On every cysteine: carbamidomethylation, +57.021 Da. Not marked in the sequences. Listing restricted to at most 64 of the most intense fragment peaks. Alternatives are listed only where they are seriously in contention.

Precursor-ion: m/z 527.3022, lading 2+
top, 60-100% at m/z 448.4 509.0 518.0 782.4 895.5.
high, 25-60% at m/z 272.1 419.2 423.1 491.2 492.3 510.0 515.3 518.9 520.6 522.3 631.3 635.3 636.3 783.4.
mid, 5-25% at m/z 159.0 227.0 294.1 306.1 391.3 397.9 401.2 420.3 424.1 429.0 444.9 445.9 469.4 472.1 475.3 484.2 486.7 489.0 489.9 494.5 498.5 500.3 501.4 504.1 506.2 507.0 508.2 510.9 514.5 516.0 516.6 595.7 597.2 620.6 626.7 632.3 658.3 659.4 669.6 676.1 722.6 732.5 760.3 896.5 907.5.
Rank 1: SALFIVEFK
Assignment confidence: 0.99
PTMs: none
Calculated monoisotopic mass: 1052.5906 Da
Intensity explained: 50%
Backbone bonds with an ion: 7 of 8
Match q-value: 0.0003
Observed mass: 1052.590 Da
Residues whose order the peaks leave open: S1-A2
Peak annotations:
* 159.0 = b2
* 272.1 = b3
* 294.1 = y2
* 401.2 = b4-H2O
* 419.2 = b4
* 420.3 = b4 M+1
* 423.1 = y3
* 424.1 = y3 M+1
* 448.4 = y7++
* 518.0 = parent-H2O++
* 522.3 = y4
* 631.3 = b6
* 632.3 = b6 M+1
* 635.3 = y5
* 636.3 = y5 M+1
* 760.3 = b7
* 782.4 = y6
* 783.4 = y6 M+1
* 895.5 = y7
* 896.5 = y7 M+1
* 907.5 = b8

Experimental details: Proteolysis: trypsin. Fragmentation used: CID. Fragment tolerance: 0.5 m/z.